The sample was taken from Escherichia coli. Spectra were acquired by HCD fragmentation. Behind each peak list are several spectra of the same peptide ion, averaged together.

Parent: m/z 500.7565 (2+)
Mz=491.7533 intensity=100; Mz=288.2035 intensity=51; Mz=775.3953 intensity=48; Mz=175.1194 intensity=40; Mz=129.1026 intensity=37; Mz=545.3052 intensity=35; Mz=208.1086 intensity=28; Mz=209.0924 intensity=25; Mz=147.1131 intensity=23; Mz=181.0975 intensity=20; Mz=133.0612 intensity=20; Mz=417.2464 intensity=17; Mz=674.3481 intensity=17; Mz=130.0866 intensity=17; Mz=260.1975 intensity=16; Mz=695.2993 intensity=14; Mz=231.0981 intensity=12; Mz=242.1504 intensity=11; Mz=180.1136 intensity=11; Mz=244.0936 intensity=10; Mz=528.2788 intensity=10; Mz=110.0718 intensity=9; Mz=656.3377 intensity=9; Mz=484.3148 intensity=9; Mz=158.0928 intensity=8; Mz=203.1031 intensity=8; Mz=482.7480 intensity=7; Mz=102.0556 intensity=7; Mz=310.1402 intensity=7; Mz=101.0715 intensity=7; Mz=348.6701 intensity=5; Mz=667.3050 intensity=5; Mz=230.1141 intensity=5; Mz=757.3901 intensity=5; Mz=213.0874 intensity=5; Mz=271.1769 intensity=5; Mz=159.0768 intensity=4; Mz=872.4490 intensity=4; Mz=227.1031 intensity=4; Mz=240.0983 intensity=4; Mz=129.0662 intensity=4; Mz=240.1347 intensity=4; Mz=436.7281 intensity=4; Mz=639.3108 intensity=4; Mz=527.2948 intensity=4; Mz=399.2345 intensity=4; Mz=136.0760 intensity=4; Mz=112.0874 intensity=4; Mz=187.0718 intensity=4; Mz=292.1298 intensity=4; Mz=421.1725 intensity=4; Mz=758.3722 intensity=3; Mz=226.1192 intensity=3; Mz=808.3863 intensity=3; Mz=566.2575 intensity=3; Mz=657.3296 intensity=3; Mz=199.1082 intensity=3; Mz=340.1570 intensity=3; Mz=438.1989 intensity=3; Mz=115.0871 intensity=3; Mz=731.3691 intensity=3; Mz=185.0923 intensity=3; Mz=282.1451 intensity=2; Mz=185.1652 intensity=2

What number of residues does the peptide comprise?
Length: 8 residues.

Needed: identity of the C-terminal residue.
Arginine (R)

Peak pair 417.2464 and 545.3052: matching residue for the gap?
The step is 128.0588; glutamine (Q) has residue mass 128.0586 and matches it.

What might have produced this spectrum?
QPTEQELR
Confidence in the match: 99%

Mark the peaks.
parent-H2O^2 491.7533, y(2) 288.2035, y(6) 775.3953, y(1) 175.1194, y(4) 545.3052, b(2)-H2O 208.1086, b(2)-NH3 209.0924, internal-PT-H2O 181.0975, y(3) 417.2464, y(5) 674.3481, b(6)-H2O 695.2993, internal-TE 231.0981, y(4)-NH3 528.2788, y(5)-H2O 656.3377, y(1)-NH3 158.0928, internal-TE-CO 203.1031, immonium E 102.0556, b(3)-NH3 310.1402, a(1) 101.0715, y(6)-H2O 757.3901, internal-TE-H2O 213.0874, y(2)-NH3 271.1769, y(7) 872.4490, y(7)^2 436.7281, y(4)-H2O 527.2948, y(3)-H2O 399.2345, immonium R-NH3 112.0874, y(6)-NH3 758.3722, b(2) 226.1192, b(7)-H2O 808.3863, b(5)-H2O 566.2575, y(5)-H2O 13C 657.3296, internal-PT 199.1082, b(4)-H2O 438.1989